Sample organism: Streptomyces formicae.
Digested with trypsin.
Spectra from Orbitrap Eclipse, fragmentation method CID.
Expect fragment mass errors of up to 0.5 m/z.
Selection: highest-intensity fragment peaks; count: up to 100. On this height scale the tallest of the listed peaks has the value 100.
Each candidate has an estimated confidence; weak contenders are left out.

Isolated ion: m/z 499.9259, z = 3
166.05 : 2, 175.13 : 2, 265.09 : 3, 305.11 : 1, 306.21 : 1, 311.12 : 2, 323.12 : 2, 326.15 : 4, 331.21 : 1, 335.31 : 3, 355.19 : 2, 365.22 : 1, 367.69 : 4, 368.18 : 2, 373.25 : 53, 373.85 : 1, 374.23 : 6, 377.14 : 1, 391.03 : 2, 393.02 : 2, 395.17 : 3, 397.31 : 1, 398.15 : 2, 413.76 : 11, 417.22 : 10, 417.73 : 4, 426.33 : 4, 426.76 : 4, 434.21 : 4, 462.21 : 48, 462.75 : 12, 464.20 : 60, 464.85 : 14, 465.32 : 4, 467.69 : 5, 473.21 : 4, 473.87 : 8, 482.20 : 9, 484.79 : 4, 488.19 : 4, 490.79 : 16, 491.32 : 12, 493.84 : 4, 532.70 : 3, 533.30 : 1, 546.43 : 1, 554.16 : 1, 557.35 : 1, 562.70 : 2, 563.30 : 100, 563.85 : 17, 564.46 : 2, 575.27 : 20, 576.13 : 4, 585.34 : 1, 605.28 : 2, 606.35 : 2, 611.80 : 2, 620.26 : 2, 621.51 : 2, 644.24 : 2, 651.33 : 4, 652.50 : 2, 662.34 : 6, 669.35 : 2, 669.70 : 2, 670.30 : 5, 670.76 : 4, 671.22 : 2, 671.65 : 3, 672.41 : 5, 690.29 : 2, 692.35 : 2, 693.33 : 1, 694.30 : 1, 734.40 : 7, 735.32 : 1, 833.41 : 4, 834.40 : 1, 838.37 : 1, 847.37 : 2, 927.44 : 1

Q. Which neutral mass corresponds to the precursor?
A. 1496.756 Da. Working: subtract the proton mass 1.00728 from the m/z, then multiply by 3.

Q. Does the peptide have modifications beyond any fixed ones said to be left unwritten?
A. The answer is yes: a TMTpro tag on the N-terminus.

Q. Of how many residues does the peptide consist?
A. The peptide is 10 residues long.

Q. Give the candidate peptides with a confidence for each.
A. (+304.21)-EAFRDSDPTR
P(correct): 99%

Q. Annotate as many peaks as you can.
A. y1 (175.13), y3 (373.25), b1 (434.21), b5++ (462.21), y9++ (532.70), b7++ (563.30), y5 (575.27), y5 isotope (576.13), b9++ (662.34)